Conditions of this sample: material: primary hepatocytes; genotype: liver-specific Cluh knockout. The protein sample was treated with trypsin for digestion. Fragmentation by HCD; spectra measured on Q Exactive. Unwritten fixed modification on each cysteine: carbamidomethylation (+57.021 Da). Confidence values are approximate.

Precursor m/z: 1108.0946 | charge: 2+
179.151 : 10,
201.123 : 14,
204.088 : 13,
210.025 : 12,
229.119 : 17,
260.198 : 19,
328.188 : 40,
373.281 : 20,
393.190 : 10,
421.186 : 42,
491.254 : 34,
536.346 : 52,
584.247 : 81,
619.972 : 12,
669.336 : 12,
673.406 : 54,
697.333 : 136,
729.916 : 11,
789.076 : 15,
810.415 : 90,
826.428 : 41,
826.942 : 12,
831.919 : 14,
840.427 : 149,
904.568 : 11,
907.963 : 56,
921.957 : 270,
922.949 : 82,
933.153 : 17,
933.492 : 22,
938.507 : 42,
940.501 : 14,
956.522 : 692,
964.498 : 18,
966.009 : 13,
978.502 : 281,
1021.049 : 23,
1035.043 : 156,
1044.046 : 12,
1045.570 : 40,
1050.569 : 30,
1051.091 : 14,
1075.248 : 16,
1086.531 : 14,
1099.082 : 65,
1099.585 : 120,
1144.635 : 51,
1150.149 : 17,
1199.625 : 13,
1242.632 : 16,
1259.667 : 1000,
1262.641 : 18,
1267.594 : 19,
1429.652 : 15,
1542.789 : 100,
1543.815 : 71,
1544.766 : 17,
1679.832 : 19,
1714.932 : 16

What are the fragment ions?
260.198 → y2 +IK
373.281 → y3 +I
536.346 → y4 +Y
673.406 → y5 +H
956.522 → y8 +PGE
229.119 → b2 +DI
328.188 → b3 +V
491.254 → b4 +Y
1045.570 → b9
1144.635 → b10 +V
1259.667 → b11 +D
1542.789 → b14 +PGE
1679.832 → b15 +H
840.427 → b15++
921.957 → b16++ +Y
978.502 → b17++ +I
1035.043 → b18++ +I
938.507 → y8-H2O
1242.632 → b11-NH3
831.919 → b15-NH3++
201.123 → a2
1099.082 → precursor-H2O++
1099.585 → precursor-NH3++
421.186 → int. PGEH
584.247 → int. PGEHY
697.333 → int. PGEHYI

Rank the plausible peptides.
DIVYIGLRDVDPGEHYIIK
Conf.: high